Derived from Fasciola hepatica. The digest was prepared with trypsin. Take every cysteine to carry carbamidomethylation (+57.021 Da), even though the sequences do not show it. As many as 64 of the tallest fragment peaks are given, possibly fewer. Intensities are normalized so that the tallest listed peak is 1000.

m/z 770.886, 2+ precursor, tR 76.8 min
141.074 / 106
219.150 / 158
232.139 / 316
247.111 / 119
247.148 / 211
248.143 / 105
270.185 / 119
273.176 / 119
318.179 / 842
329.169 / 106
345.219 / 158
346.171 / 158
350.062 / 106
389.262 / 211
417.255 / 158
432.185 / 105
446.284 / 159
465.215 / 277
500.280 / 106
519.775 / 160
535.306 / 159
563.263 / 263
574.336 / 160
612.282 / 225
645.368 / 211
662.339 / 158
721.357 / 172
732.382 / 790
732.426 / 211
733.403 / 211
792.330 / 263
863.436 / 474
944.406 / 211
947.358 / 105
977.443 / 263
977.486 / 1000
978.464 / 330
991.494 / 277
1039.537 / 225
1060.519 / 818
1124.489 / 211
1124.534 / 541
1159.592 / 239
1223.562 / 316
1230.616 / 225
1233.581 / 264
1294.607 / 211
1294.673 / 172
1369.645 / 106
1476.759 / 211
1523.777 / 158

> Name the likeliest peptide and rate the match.
VFAVM(ox)NMSAQTLGR - 0.99

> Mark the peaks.
219.150 [a2] | 232.139 [y2] | 247.148 [b2] | 318.179 [b3] | 345.219 [y3] | 417.255 [b4] | 465.215 [internal FAVM(ox)] | 574.336 [y5] | 645.368 [y6] | 721.357 [y13^2+] | 792.330 [b7-17] | 863.436 [y8] | 977.486 [y9] | 1060.519 [y10-64] | 1124.534 [y10] | 1159.592 [y11-64] | 1294.607 [y12]